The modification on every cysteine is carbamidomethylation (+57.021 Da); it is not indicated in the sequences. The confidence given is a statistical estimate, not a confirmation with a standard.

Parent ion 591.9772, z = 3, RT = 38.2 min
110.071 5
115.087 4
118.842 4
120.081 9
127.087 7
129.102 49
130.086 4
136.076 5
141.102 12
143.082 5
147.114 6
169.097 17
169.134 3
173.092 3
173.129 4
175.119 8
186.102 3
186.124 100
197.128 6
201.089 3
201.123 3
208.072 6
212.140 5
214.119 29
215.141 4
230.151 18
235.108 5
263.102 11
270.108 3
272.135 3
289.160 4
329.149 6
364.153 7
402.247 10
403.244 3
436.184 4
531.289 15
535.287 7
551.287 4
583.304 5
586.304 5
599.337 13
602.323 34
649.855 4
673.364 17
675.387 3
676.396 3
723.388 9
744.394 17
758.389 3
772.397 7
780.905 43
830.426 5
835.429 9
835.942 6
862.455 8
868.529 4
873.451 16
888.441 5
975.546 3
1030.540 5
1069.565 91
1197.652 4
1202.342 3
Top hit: NVDFTKPVEAAAEINR
Confidence in the match: secure
Modified residues: none | Theoretical neutral mass: 1772.9057 Da | Precursor mass error: +2.3 ppm | Measured neutral mass: 1772.910 Da | Specificity: one end was not made by the enzyme | Stretches of unproven order: P7-V8
Matched peaks:
186.12 → a2
1069.57 → y10
780.91 → y14^2
602.32 → y5
214.12 → b2
230.15 → internal-TK
673.36 → y6
744.39 → y7
873.45 → y8
531.29 → y4
599.34 → y11^2
263.10 → internal-DF
402.25 → y3
723.39 → y13^2
120.08 → imm. F
175.12 → y1
364.15 → internal-DFT
535.29 → y10^2
772.40 → y14-NH3^2
197.13 → internal-PV
329.15 → b3
235.11 → internal-DF-CO
143.08 → internal-AA
586.30 → precursor-NH3^3
830.43 → y15^2
212.14 → internal-TK-H2O
1030.54 → b9
649.86 → y12^2
115.09 → internal-AA-CO
551.29 → b10^2
1197.65 → y11
289.16 → y2
169.13 → internal-PV-CO
173.09 → internal-EA-CO
201.09 → internal-EA
272.14 → y2-NH3

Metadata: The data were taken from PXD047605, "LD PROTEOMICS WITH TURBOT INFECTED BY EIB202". Sample source (organism): Scophthalmus maximus. The proteins underwent trypsin digestion. These are HCD spectra acquired on Q Exactive HF.